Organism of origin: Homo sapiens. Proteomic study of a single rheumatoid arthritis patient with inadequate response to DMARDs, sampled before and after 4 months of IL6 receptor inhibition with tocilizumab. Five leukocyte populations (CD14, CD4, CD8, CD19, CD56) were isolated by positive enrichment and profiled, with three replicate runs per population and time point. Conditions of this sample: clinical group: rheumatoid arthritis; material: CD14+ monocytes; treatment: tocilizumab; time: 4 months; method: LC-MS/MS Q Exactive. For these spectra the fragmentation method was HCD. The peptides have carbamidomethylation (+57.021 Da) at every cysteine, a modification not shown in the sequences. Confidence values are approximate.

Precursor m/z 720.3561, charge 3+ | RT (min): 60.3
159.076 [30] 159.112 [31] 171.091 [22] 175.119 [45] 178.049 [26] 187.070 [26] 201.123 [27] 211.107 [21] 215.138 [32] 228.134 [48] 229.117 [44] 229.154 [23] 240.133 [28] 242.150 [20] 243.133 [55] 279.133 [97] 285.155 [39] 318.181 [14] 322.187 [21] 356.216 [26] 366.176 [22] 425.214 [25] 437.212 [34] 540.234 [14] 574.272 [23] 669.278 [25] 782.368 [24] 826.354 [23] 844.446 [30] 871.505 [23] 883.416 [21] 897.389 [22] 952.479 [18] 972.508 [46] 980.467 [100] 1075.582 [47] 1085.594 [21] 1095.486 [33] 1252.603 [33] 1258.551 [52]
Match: VQGIFVEKYDPTIEDSYR, very high, 99%
Molecular formula: C98H147N23O32; Intensity explained: 35%; Stretches of unproven order: V1-Q2, I4-K8, S16-Y17
Ions assigned: 980.467 y(8) | 1258.551 y(10) | 228.134 b(2) | 175.119 y(1) | 285.155 b(3) | 1095.486 y(9) | 669.278 y(5) | 425.214 y(3) | 782.368 y(6) | 883.416 y(7) | 211.107 b(2)-17 | 540.234 y(4) | 318.181 GIF internal